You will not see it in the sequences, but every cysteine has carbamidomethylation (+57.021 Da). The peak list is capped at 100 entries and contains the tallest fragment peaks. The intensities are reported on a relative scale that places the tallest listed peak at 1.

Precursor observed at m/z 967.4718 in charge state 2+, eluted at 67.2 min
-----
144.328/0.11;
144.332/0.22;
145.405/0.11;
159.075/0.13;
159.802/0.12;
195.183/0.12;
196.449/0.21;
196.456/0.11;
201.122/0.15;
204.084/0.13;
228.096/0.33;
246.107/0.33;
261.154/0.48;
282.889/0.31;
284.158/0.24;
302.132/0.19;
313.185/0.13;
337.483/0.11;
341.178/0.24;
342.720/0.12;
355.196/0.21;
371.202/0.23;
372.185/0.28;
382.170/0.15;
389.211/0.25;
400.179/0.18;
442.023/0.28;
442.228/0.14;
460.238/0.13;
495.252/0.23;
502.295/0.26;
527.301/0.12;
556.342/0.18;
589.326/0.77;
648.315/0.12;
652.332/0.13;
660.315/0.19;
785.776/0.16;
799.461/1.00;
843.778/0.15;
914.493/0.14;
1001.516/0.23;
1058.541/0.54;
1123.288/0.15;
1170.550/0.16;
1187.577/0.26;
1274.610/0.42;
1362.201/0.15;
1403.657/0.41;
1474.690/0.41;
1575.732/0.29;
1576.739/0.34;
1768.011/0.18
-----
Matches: {"SASLTAESEGSDPISIQNK": 0.99}
Chemical formula: C79H132N22O34
Calculated mass: 1932.9276 Da
Bond coverage: 15 of 18
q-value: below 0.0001
From protein: Insulin-like growth factor binding protein 7 (igfbp7, A0A671TTS6)
Position in protein: 126-144
Observed mass: 1932.929 Da
Residues whose order the peaks leave open: S1-A2, P13-I14, N18-K19
Annotated peaks:
261.154: y2 +NK
389.211: y3 +Q
502.295: y4 +I
589.326: y5 +S
799.461: y7 +PI
914.493: y8 +D
1001.516: y9 +S
1058.541: y10 +G
1187.577: y11 +E
1274.610: y12 +S
1403.657: y13 +E
1474.690: y14 +A
1575.732: y15 +T
159.075: b2 +SA
246.107: b3 +S
460.238: b5 +LT
660.315: b7 +AE
371.202: y3-H2O
372.185: y3-NH3
1170.550: y11-NH3
228.096: b3-H2O
341.178: b4-H2O
442.228: b5-H2O
201.122: int(SL)
302.132: int(TAE)
1576.739: y15+i

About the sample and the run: In terms of species, the sample is from Sparus aurata. Sample conditions: material: skin mucus; treatment: repeated net-handling. Digestion was done with trypsin. The instrument in this experiment was Q Exactive.